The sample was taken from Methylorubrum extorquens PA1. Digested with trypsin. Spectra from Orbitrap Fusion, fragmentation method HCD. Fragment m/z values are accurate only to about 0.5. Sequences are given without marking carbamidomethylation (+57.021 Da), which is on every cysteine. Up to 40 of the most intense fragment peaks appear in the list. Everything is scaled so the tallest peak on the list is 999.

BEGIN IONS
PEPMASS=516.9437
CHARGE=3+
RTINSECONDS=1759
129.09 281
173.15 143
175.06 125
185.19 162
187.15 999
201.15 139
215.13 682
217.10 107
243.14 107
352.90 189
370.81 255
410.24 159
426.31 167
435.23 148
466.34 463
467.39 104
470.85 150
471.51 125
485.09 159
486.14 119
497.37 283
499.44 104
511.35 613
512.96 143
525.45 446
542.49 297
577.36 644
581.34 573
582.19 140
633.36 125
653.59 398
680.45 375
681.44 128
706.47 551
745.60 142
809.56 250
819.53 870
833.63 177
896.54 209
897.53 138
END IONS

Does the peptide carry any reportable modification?
Nope.

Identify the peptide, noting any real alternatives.
RPASLKSEVDGFSR 99%

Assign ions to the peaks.
466.34 y4, 581.34 y5, 680.45 y6, 809.56 y7, 896.54 y8, 512.96 y9++, 525.45 b5, 653.59 b6, 370.81 b7++, 435.23 b8++, 485.09 b9++, 542.49 b10++, 426.31 b8-H2O++, 511.35 parent-H2O+++, 467.39 y4 M+1, 582.19 y5 M+1, 681.44 y6 M+1, 897.53 y8 M+1

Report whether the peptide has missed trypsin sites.
Cleavage did not occur after K6; the total is 1.